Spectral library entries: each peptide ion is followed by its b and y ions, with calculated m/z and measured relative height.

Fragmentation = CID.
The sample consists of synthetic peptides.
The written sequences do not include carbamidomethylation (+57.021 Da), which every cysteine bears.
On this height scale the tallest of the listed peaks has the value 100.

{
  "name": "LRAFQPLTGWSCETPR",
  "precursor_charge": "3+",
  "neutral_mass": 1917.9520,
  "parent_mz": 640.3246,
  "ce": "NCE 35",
  "mz_array": [270.192, 272.172, 308.682, 331.650, 357.208, 373.219, 375.166, 413.750, 464.274, 468.206, 488.298, 492.785, 496.716, 502.262, 547.240, 585.825, 616.357, 629.341, 652.309, 662.293, 709.356, 713.409, 716.338, 749.325, 773.877, 824.401, 825.391, 826.493, 872.927, 903.441, 927.541, 935.404, 984.562, 992.425, 1093.473, 1170.642],
  "intensity_array": [1, 29, 7, 4, 29, 18, 6, 34, 60, 19, 5, 17, 10, 15, 33, 80, 39, 45, 31, 31, 16, 2, 3, 61, 43, 100, 23, 19, 4, 2, 17, 24, 14, 35, 36, 4],
  "label": ["b2", "y2", "b5^2", "y5^2", "b6^2", "y3", "y6^2", "b7^2", "b8^2", "y7^2", "b4", "b9^2", "y8^2", "y4", "y9^2", "b10^2", "b5", "b11^2", "y11^2", "y5", "b12^2", "b6", "y12^2", "y6", "b13^2", "b14^2", "y14^2", "b7", "b15^2", "y15^2", "b8", "y7", "b9", "y8", "y9", "b10"]
}

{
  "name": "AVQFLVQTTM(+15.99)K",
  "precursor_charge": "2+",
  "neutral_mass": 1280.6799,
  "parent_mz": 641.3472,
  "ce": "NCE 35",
  "mz_array": [294.148, 299.171, 395.196, 418.731, 446.240, 492.265, 496.244, 556.294, 559.324, 605.829, 624.302, 658.392, 723.371, 786.451, 836.455, 887.499, 983.523, 988.546, 1111.582, 1135.582],
  "intensity_array": [8, 17, 30, 4, 20, 1, 75, 73, 74, 18, 96, 60, 100, 40, 35, 28, 45, 6, 9, 11],
  "label": ["y2", "b3", "y3", "y7^2", "b4", "y8^2", "y4", "y9^2", "b5", "y10^2", "y5", "b6", "y6", "b7", "y7", "b8", "y8", "b9", "y9", "b10"]
}

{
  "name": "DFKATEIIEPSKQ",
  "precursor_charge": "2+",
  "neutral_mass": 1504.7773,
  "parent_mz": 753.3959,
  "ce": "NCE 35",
  "mz_array": [275.171, 362.203, 391.198, 459.256, 462.235, 472.258, 524.271, 558.301, 563.282, 572.798, 588.299, 616.314, 622.348, 680.361, 692.325, 695.882, 701.383, 805.409, 814.467, 918.493, 943.509, 1044.557, 1047.536, 1115.594, 1231.620, 1243.689, 1359.715],
  "intensity_array": [3, 4, 3, 38, 11, 1, 1, 1, 7, 3, 23, 6, 29, 30, 11, 100, 18, 15, 14, 27, 10, 18, 41, 26, 4, 2, 5],
  "label": ["y2", "y3", "b3", "y4", "b4", "y8^2", "b9^2", "y10^2", "b5", "b10^2", "y5", "b11^2", "y11^2", "b12^2", "b6", "y12^2", "y6", "b7", "y7", "b8", "y8", "y9", "b9", "y10", "b11", "y11", "b12"]
}

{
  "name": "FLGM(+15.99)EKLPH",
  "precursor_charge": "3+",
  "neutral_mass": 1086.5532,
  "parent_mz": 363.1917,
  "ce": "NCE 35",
  "mz_array": [261.160, 414.208, 465.217, 470.750],
  "intensity_array": [6, 100, 2, 18],
  "label": ["b2", "y7^2", "b4", "y8^2"]
}

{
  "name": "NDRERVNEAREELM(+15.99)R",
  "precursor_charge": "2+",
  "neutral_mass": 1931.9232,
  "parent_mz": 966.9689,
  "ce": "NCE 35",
  "mz_array": [435.238, 564.281, 693.324, 774.383, 849.425, 852.434, 879.913, 884.433, 909.947, 920.462, 1013.476, 1049.504, 1240.614, 1369.657],
  "intensity_array": [3, 10, 3, 6, 10, 100, 77, 10, 13, 19, 6, 6, 6, 3],
  "label": ["y3", "y4", "y5", "y12^2", "y6", "y13^2", "b14^2", "b7", "y14^2", "y7", "b8", "y8", "b10", "b11"]
}

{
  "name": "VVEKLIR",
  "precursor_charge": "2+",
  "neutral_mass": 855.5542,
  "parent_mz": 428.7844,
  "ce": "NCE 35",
  "mz_array": [175.119, 199.144, 228.644, 265.195, 288.203, 328.187, 329.716, 379.250, 401.287, 456.282, 529.382, 569.366, 658.425, 682.450, 757.493],
  "intensity_array": [12, 24, 2, 3, 19, 8, 16, 38, 36, 2, 34, 7, 100, 7, 6],
  "label": ["y1", "b2", "b4^2", "y4^2", "y2", "b3", "y5^2", "y6^2", "y3", "b4", "y4", "b5", "y5", "b6", "y6"]
}

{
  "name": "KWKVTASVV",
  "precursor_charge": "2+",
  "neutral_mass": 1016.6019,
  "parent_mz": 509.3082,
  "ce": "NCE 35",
  "mz_array": [217.155, 304.187, 315.182, 322.200, 357.719, 375.224, 401.235, 443.277, 445.261, 450.769, 476.271, 542.345, 575.340, 643.393, 703.435, 714.430, 801.462, 889.514, 900.530],
  "intensity_array": [10, 3, 9, 1, 5, 4, 27, 15, 1, 100, 12, 14, 3, 18, 12, 13, 16, 46, 11],
  "label": ["y2", "y3", "b2", "b5^2", "b6^2", "y4", "b7^2", "b3", "y8^2", "b8^2", "y5", "b4", "y6", "b5", "y7", "b6", "b7", "y8", "b8"]
}

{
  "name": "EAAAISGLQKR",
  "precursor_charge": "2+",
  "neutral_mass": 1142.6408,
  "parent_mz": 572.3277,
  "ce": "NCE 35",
  "mz_array": [175.119, 201.087, 272.124, 303.214, 343.161, 344.709, 401.251, 431.272, 436.769, 456.245, 472.288, 507.806, 543.277, 544.357, 600.299, 601.378, 688.410, 713.383, 801.494, 841.441, 872.531, 943.568],
  "intensity_array": [3, 3, 9, 4, 13, 5, 9, 7, 19, 5, 36, 14, 2, 5, 2, 31, 100, 1, 35, 1, 11, 5],
  "label": ["y1", "b2", "b3", "y2", "b4", "y6^2", "y7^2", "y3", "y8^2", "b5", "y9^2", "y10^2", "b6", "y4", "b7", "y5", "y6", "b8", "y7", "b9", "y8", "y9"]
}